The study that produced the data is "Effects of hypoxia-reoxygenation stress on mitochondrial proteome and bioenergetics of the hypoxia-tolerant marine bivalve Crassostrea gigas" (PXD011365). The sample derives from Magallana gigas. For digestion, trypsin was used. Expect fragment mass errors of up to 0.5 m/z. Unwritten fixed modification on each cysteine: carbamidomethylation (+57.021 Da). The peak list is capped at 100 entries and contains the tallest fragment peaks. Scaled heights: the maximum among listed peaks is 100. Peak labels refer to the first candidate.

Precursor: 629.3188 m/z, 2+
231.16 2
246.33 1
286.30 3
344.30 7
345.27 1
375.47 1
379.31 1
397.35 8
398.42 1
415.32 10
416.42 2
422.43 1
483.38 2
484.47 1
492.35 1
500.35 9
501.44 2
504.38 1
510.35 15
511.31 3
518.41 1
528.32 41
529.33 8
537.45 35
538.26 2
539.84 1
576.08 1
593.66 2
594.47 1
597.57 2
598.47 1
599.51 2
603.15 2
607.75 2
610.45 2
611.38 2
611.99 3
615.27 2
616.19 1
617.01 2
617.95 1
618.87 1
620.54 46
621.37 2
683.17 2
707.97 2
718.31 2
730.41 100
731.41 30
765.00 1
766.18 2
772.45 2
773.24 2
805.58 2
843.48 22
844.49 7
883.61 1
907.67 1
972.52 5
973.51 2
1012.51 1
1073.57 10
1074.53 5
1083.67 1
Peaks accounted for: y6+ 730.41; y7+ +L 843.48; y8+ +E 972.52; y9+ +T 1073.57; y9++ 537.45; b3+ +AIT 286.30; b4+ +E 415.32; b5+ +L 528.32; b4-H2O+ 397.35; b5-H2O+ 510.35; a5+ 500.35; precursor-H2O++ 620.54; b4-H2O+ M+1 398.42; b4+ M+1 416.42; b5-H2O+ M+1 511.31; b5+ M+1 529.33; y6+ M+1 731.41; y7+ M+1 844.49; y8+ M+1 973.51; y9+ M+1 1074.53
Assignment: AITELPEEEAR
Probability: 99%
Could also be: n/a
Modified residues: none | Elemental formula: C53H88N14O21 | Calculated mass: 1256.6248 Da | Precursor error: -1.4 ppm | Matched intensity: 83% | Bond coverage: 4 of 10 | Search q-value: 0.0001 | Precursor neutral mass: 1256.623 Da | Order not shown by the fragments: A1-I2, P6-R11